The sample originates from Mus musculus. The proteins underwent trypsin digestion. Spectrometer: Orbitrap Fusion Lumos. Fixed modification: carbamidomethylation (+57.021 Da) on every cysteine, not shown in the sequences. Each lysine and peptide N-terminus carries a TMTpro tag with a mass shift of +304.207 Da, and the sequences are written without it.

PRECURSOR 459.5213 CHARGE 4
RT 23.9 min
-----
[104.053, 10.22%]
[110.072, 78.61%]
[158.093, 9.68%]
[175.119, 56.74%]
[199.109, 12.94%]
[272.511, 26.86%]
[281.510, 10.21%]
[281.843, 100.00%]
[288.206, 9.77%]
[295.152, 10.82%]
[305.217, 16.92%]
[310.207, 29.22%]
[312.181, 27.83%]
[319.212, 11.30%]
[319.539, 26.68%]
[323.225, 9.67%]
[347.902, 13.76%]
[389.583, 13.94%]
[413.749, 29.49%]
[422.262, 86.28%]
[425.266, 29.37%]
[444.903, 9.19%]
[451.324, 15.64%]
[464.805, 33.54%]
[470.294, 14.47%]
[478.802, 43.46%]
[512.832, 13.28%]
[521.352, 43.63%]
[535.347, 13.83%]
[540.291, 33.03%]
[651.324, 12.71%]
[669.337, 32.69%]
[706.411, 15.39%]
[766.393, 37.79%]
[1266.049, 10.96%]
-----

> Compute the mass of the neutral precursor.
Take the m/z, subtract 1.00728, multiply what remains by 4, and you get 1834.056 Da.

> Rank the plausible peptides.
RRPELIPEDLHR (prob. 99%)

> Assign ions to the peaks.
175.119 is y1 | 312.181 is y2 | 425.266 is y3 | 540.291 is y4 | 669.337 is y5 | 766.393 is y6 | 422.262 is b4++ | 281.843 is b4+++ | 478.802 is b5++ | 319.539 is b5+++ | 535.347 is b6++ | 389.583 is b7+++ | 158.093 is y1-NH3 | 295.152 is y2-NH3 | 651.324 is y5-H2O | 413.749 is b4-NH3++ | 470.294 is b5-NH3++ | 110.072 is imm(H) | 305.217 is intact tag

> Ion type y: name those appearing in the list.
y1, y2, y3, y4, y5 and y6.

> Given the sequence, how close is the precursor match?
That is an error of +3.4 ppm, since the calculated m/z is 459.5197.